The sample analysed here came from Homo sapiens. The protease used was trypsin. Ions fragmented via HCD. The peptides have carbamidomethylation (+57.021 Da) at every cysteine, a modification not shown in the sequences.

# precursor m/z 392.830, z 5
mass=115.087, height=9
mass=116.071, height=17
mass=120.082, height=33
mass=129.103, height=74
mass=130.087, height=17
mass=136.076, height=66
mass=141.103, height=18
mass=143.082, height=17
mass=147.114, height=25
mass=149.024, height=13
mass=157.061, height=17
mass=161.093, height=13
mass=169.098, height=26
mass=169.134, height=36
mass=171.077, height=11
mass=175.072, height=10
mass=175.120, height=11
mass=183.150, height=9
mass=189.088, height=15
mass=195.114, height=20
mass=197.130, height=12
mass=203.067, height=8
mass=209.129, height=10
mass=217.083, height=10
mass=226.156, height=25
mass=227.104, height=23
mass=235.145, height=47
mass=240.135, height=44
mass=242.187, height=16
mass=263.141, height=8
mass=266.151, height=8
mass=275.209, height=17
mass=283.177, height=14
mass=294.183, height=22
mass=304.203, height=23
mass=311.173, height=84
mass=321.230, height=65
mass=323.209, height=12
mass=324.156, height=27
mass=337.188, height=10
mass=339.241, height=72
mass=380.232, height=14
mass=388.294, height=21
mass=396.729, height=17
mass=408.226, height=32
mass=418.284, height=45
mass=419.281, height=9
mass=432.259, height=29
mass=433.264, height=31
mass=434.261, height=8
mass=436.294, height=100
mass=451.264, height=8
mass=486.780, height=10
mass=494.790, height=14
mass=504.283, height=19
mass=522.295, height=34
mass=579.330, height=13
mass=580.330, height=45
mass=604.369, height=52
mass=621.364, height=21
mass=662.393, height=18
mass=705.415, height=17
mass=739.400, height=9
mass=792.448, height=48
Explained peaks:
147.114 → y1
275.209 → y2
388.294 → y3
604.369 → y5
705.415 → y6
792.448 → y7
396.729 → y7^2
494.790 → y9^2
226.156 → b2
339.241 → b3
436.294 → b4
662.393 → b6
451.264 → b9^2
486.780 → b10^2
129.103 → y1-18
130.087 → y1-17
209.129 → b2-17
321.230 → b3-18
418.284 → b4-18
240.135 → internal PAA
311.173 → internal PAAA
324.156 → internal PPE
408.226 → internal PAAAP
Assignment: KPLPPEPAAAPVSTSELKK
Estimated probability: 99%
Modifications: none | Chemical formula: C89H150N22O27 | Bonds covered: 12 of 18 | Source protein: Tyrosine-protein kinase BTK (BTK, Q06187) | Protein positions: 200-218 | Species: Homo sapiens | Measured neutral mass: 1959.114 Da | Residues whose order the peaks leave open: K1-P2, P5-E6, P7-A9, P11-V12, S15-E16